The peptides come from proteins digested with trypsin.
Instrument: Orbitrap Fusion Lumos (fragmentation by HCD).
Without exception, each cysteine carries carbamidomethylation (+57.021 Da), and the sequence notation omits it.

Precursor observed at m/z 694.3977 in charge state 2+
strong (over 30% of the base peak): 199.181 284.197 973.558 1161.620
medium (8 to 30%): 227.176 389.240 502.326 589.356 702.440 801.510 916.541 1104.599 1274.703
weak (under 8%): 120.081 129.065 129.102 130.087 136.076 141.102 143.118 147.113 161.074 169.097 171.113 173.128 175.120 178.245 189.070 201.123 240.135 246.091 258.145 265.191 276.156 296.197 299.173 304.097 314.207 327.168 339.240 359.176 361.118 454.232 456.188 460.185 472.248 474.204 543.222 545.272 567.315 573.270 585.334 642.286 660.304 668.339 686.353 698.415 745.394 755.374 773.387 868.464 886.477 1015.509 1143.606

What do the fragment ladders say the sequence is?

Neutral precursor mass: 1386.781 Da, from m/z 694.3977 at charge 2+.

y-ion ladder, read starting at the C-terminus, from H2O plus a proton (19.018):
y1 147.113: +128.095 = K
y2 276.156: +129.043 = E
y3 389.240: +113.084 = L/I
y4 502.326: +113.086 = L/I
y5 589.356: +87.030 = S
y6 702.440: +113.084 = L/I
y7 801.510: +99.070 = V
y8 916.541: +115.031 = D
y9 973.558: +57.017 = G
y10 1104.599: +131.041 = M
y11 1161.620: +57.021 = G
y12 1274.703: +113.083 = L/I
Step from the final y ion to the whole peptide (MH+): 113.09 = L/I

b ions read from the N-terminal end; the starting point is a proton (1.007):
b2 227.176: +226.169 = perhaps L/I + L/I
b3 284.197: +57.021 = G
b(n) 686.353: +402.156 = an open gap
b(n) 886.477: +200.124 = a gap (could be L/I + S, or T + V, in either order)

The assignment is ILGMGDVLSLIEK, and calculation gives its mass as 1386.779 Da. Note that the steps do not separate L from I.

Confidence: confident, 99%
Marked peaks: 147.11 y1, 276.16 y2, 389.24 y3, 502.33 y4, 589.36 y5, 702.44 y6, 801.51 y7, 916.54 y8, 973.56 y9, 1104.60 y10, 1161.62 y11, 1274.70 y12, 227.18 b2, 284.20 b3, 686.35 b7, 886.48 b9, 129.10 y1-H2O, 130.09 y1-NH3, 258.15 y2-H2O, 1143.61 y11-H2O, 668.34 b7-H2O, 868.46 b9-H2O, 199.18 a2, 143.12 int(LG-CO), 161.07 int(GM-CO), 171.11 int(LG), 173.13 int(LS-CO), 189.07 int(GM), 201.12 int(LS), 246.09 int(GMG), 296.20 int(LSL-H2O), 304.10 int(MGD), 314.21 int(LSL), 359.18 int(LGMG), 361.12 int(GMGD)